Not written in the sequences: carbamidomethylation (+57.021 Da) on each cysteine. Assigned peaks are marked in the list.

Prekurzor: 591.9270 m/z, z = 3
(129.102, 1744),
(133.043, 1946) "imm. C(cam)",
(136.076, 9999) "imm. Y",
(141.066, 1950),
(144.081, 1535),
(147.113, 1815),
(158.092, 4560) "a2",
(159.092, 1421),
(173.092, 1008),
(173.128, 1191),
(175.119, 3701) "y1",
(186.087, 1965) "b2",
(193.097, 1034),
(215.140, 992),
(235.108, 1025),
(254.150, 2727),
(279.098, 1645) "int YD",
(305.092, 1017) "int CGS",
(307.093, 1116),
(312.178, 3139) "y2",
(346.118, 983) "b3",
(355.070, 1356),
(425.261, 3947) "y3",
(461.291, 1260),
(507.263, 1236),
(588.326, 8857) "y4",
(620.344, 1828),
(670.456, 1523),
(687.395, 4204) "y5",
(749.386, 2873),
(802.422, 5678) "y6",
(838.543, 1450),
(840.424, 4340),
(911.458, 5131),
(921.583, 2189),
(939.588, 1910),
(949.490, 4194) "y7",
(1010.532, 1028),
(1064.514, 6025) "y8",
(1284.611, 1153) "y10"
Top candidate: NACGSGYDFDVYIHR - 99%
PTMs: only the fixed ones; Formula: C77H108N22O25S; Theoretical neutral mass: 1772.7577 Da; Explained intensity: 59%; Bond coverage: 11 of 14; Observed mass: 1772.759 Da; Residues the ladder does not order: N1-A2, G4-S5, G6-Y7

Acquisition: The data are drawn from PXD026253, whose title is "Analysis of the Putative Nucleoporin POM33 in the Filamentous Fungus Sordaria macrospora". The sample originates from Sordaria macrospora. Recorded for this sample: material: mycelium; medium: biomalt maize medium (BMM), liquid; time: 3 days growth; extract: anti-TagRFP-T pulldown, in-gel tryptic digest. Enzymatic digestion was performed using trypsin. The measurements were made on Q Exactive HF. Fragment peaks have been charge-reduced to 1+ wherever their charge could be determined.